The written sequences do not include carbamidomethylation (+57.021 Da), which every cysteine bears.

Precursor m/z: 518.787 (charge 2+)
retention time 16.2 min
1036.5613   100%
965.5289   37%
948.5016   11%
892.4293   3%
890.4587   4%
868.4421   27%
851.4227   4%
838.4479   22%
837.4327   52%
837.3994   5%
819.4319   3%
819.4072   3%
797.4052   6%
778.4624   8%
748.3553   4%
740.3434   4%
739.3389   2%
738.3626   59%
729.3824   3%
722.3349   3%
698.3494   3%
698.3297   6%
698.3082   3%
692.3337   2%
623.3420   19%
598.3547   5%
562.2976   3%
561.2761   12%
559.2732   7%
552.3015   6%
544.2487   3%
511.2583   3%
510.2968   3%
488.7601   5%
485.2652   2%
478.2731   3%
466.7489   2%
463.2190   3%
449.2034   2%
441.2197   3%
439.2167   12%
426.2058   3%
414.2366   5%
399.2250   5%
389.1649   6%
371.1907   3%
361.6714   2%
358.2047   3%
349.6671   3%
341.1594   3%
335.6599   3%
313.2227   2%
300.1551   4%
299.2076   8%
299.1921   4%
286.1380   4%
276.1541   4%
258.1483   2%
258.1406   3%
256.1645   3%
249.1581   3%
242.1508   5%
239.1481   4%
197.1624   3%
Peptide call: AKVDALYEK
Chance of being right: 99%
Chemical formula: C47H77N11O15
Calculated mass: 1035.5601 Da
Explained intensity: 63%
Bonds covered: 8 of 8
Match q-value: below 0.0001
From protein: Glyoxalase family protein (CCNA_01038, A0A0H3C765)
Residues: 77-85
Taxon: Caulobacter vibrioides
Order taken from the database: none
Explained peaks:
1036.5613  p
738.3626  y6
837.4327  y7
965.5289  y8
623.3420  y5
439.2167  y3
948.5016  y8-NH3
299.2076  b3
552.3015  y4
399.2250  internal VDAL
414.2366  b4
598.3547  b6
286.1380  internal VDA
300.1551  internal DAL
890.4587  b8
276.1541  y2
463.2190  internal DALY
819.4319  y7-H2O
258.1483  y2-H2O
485.2652  b5

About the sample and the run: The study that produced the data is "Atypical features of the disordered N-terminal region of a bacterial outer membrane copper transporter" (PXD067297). In terms of species, the sample is from Caulobacter vibrioides NA1000. Sample details: strain: NA1000; medium: PYE. The digest was prepared with trypsin. The peptides were measured on timsTOF Pro.